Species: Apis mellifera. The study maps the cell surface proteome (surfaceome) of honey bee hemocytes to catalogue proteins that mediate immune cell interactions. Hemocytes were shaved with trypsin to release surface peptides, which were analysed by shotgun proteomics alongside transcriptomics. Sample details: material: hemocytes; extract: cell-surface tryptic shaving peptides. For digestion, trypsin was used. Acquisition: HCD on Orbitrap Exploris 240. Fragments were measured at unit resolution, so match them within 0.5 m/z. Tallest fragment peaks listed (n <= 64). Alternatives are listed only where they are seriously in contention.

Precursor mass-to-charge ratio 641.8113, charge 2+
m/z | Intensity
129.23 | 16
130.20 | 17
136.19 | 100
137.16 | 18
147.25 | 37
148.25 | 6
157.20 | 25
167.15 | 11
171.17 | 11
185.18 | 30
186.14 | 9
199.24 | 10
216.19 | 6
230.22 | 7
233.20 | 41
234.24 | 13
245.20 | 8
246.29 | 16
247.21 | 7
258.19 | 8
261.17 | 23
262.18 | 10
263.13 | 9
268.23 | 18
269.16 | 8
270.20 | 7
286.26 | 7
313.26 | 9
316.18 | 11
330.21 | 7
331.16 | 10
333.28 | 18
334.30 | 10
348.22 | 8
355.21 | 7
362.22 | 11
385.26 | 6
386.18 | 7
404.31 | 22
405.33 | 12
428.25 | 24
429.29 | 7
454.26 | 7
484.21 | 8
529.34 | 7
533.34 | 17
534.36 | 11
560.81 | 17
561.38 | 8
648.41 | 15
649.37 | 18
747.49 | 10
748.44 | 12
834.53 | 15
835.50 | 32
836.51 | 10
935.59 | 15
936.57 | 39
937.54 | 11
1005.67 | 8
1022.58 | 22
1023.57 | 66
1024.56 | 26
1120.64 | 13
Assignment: YPSTSVDEASVK
Match confidence: firm
Competing matches: -
PTMs: none | Molecular formula: C55H87N13O22 | Calculated monoisotopic mass: 1281.6089 Da | Precursor error: -0.6 ppm | Share of listed intensity explained: 29% | Cleavages seen: 10 of 11 | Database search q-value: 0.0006 | Protein match: Collagen alpha-1(IV) chain isoform X1 (LOC725926, A0A7M7G9D4) | Specificity: one end was not made by the enzyme
Assigned peaks: [(147.25, "y1+ +K"), (246.29, "y2+ +V"), (333.28, "y3+ +S"), (404.31, "y4+ +A"), (533.34, "y5+ +E"), (648.41, "y6+ +D"), (747.49, "y7+ +V"), (834.53, "y8+ +S"), (935.59, "y9+ +T"), (1022.58, "y10+ +S"), (261.17, "b2+ +YP"), (348.22, "b3+ +S"), (129.23, "y1-H2O+"), (130.20, "y1-NH3+"), (386.18, "y4-H2O+"), (330.21, "b3-H2O+"), (233.20, "a2+")]